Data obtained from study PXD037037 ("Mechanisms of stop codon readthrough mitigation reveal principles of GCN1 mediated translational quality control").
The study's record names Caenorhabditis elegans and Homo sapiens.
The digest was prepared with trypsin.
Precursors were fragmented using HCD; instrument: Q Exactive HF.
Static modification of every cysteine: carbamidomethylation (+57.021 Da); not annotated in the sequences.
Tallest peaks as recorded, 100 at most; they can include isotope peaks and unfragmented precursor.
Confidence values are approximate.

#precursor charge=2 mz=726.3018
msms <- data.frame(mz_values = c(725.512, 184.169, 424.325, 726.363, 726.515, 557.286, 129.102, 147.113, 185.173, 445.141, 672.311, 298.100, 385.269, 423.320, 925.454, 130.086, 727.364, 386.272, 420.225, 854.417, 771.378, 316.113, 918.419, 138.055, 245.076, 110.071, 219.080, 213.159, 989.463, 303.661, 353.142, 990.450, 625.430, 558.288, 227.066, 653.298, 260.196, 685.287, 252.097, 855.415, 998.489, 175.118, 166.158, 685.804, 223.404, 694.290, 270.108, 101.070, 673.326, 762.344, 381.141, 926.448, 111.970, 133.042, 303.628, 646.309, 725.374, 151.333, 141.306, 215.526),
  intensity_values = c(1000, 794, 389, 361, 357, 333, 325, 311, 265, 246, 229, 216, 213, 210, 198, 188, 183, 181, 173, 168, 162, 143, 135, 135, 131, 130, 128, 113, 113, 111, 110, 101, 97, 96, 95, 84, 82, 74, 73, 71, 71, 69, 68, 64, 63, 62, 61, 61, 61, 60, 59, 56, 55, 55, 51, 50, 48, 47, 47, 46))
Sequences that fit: {"EDAM(+15.99)AM(+15.99)VDHCLK": 0.99}
Calculated monoisotopic mass: 1450.5891 Da
Error: -0.0 ppm
Share of listed intensity explained: 36%
Taxon: Homo sapiens
Matched peaks:
557.286 → y4
129.102 → y1-H2O
147.113 → y1
445.141 → b4-H2O
672.311 → y5
298.100 → b3-H2O
925.454 → y8-CH4SO
130.086 → y1-NH3
420.225 → y3
854.417 → y7-CH4SO
771.378 → y6
316.113 → b3
918.419 → y7
245.076 → b2
110.071 → imm H
558.288 → y4+i
227.066 → b2-H2O
260.196 → y2
855.415 → y7-CH4SO+i
133.042 → imm C(cam)